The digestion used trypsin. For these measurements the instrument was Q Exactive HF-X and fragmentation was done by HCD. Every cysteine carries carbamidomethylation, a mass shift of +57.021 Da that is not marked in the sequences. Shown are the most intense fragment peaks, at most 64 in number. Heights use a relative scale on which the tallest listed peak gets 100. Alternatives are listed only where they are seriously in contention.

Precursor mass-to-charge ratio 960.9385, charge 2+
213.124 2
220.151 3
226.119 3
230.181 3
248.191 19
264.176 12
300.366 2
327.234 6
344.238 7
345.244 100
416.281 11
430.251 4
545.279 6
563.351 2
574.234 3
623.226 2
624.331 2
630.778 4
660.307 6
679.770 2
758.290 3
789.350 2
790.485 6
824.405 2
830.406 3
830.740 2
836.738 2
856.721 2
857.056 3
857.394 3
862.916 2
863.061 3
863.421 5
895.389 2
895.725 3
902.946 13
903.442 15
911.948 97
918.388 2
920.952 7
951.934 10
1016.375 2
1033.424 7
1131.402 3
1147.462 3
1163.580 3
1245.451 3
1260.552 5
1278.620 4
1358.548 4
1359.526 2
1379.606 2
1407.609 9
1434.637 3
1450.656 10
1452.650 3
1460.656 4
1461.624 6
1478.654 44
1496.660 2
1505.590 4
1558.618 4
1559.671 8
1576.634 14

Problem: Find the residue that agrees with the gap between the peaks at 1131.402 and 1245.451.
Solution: Here the gap is 114.049, a match for asparagine (N) with its residue mass of 114.043.

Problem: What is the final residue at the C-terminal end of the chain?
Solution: Lysine, written K.

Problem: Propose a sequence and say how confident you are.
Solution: R(+6)TPS(ph)DDEEDNLFAPPK(+4)
Confidence in the match: probable, 95%
Lower-ranked matches: R(+6)T(ph)PSDDEEDNLFAPPK(+4) [unlikely, 5%]

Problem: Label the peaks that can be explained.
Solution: 230.18 = y2-H2O | 248.19 = y2 | 264.18 = b2 | 327.23 = y3-H2O | 345.24 = y3 | 416.28 = y4 | 430.25 = b4-H3PO4 | 545.28 = b5-H3PO4 | 563.35 = y5 | 574.23 = b10-H3PO4^2 | 623.23 = b10^2 | 630.78 = b11-H3PO4^2 | 660.31 = b6-H3PO4 | 679.77 = b11^2 | 758.29 = b6 | 789.35 = b7-H3PO4 | 790.49 = y7 | 911.95 = prec-H3PO4^2 | 918.39 = b8-H3PO4 | 951.93 = prec-H2O^2 | 1016.38 = b8 | 1033.42 = b9-H3PO4 | 1131.40 = b9 | 1147.46 = b10-H3PO4 | 1163.58 = y10 | 1245.45 = b10 | 1260.55 = b11-H3PO4 | 1278.62 = y11 | 1407.61 = b12-H3PO4 | 1478.65 = b13-H3PO4 | 1505.59 = b12 | 1558.62 = b13-H2O | 1576.63 = b13

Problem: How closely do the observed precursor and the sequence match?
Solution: That is an error of +4.0 ppm, since the calculated m/z is 960.9346.